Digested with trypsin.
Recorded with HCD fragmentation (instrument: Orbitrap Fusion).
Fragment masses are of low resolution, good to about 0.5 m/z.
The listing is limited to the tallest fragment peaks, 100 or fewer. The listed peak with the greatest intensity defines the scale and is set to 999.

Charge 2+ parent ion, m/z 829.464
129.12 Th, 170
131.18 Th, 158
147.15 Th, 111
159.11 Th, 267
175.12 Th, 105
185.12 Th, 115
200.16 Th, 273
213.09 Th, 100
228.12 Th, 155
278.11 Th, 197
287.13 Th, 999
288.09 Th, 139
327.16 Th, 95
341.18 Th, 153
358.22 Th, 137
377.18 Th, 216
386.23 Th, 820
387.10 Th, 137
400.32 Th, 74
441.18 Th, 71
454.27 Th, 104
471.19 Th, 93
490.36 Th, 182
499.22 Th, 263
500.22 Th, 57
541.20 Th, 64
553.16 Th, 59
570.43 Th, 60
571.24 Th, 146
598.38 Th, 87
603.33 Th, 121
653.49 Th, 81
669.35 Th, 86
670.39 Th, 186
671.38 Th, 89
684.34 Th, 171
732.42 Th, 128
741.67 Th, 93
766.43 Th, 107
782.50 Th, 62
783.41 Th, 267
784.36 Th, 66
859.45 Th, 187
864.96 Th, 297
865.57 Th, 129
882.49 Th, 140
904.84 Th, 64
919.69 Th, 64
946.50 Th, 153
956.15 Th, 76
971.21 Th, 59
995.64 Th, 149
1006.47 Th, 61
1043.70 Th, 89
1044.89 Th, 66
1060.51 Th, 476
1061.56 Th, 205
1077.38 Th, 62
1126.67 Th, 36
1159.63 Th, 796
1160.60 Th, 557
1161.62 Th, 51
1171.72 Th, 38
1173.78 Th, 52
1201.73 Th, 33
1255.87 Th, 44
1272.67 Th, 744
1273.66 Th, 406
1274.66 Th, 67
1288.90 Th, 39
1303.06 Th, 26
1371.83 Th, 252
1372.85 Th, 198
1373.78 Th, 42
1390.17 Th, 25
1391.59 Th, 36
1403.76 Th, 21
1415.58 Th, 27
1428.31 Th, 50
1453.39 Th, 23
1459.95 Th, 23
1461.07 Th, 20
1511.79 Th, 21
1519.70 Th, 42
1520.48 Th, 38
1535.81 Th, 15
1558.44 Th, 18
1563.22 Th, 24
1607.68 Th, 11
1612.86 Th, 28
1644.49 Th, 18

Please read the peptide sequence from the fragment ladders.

Precursor m/z = 829.464, charge = 2+, neutral mass = 1656.913 Da.

y ions, from the C-terminus, starting at water plus a proton (19.018):
y1 147.15: +128.13 = K/Q
y2 278.11: +130.96 = M
y3 377.18: +99.07 = V
y4 490.36: +113.18 = L/I
y5 603.33: +112.97 = L/I
y6 732.42: +129.09 = E
y8 946.50: +214.08 = a gap consistent with D + V, or L/I + T
y9 1060.51: +114.01 = N
y10 1159.63: +99.12 = V
y11 1272.67: +113.04 = L/I
y12 1371.83: +99.16 = V
Last y ion to whole peptide (MH+): 286.09 = residues left unassigned

b series, read from the N-terminus, beginning at a proton (1.007):
b2 159.11: +158.10 = a gap consistent with A + S, or G + T
b3 287.13: +128.02 = K/Q
b4 386.23: +99.10 = V
b5 499.22: +112.99 = L/I
b6 598.38: +99.16 = V
b(n) 1511.79: +913.41 = residues left unassigned
Final b -> MH+ less water: 128.12 = K/Q

Combined: [158.10 Da](K/Q)VLVN[214.08 Da]ELLVM(K/Q). These steps give only the mass of each gap. I and L are not distinguished.

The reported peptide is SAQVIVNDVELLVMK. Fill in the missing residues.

158.10 Da is SA, whose residues add up to 158.069.
214.08 Da is DV, whose residues add up to 214.095.
Peptide mass: 1656.912 Da (calculated).

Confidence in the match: almost certain
Marked peaks: y1-H2O = 129.12 | a2 = 131.18 | y1 = 147.15 | b2 = 159.11 | y2 = 278.11 | b3 = 287.13 | a4 = 358.22 | y3 = 377.18 | b4 = 386.23 | b4 M+1 = 387.10 | a5 = 471.19 | y4 = 490.36 | b5 = 499.22 | b5 M+1 = 500.22 | a6 = 570.43 | b6 = 598.38 | y5 = 603.33 | a7 = 684.34 | y6 = 732.42 | y8 = 946.50 | y9 = 1060.51 | y9 M+1 = 1061.56 | y10 = 1159.63 | y10 M+1 = 1160.60 | y11 = 1272.67 | y11 M+1 = 1273.66 | y12 = 1371.83 | y12 M+1 = 1372.85 | b14 = 1511.79